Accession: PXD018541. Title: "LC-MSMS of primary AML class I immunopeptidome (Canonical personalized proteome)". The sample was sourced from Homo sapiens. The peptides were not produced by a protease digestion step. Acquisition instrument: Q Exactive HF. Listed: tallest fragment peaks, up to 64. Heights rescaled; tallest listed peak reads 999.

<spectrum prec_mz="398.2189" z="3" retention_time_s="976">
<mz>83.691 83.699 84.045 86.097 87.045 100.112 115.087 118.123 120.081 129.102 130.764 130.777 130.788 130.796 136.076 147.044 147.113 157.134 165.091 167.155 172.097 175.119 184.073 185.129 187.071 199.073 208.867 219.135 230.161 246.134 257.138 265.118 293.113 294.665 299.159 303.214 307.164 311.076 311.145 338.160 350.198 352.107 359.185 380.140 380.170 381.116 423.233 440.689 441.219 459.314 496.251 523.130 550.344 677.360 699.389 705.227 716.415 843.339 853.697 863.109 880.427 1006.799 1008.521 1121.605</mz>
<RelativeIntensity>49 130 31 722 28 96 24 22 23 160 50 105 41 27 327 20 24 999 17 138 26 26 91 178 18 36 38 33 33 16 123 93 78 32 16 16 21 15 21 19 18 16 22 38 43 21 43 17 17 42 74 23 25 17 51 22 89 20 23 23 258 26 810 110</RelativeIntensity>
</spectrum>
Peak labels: y1 +K = 147.113; y2 +R = 303.214; y3 +R = 459.314; y3^2+ = 230.161; y6 +AGE = 716.415; y7^2+ +E = 423.233; y8 +Y = 1008.521; y9 +L = 1121.605; b2 +AL = 185.129; y1-H2O = 129.102; y6-NH3 = 699.389; y6-NH3^2+ = 350.198; y8-NH3^2+ = 496.251; a2 = 157.134; internal-GE = 187.071; internal-YE-CO = 265.118; internal-YE = 293.113; immonium E-H2O = 84.045; immonium L/I = 86.097; immonium Y = 136.076
Interpretation: ALYEAGERRK (prob. 99%)
Formula: C51H85N17O16; Theoretical neutral mass: 1191.6360 Da; Precursor error: -1.0 ppm; Explained intensity: 67%; Backbone bonds with an ion: 7 of 9; Precursor neutral mass: 1191.635 Da; Residues whose order the peaks leave open: A5-E7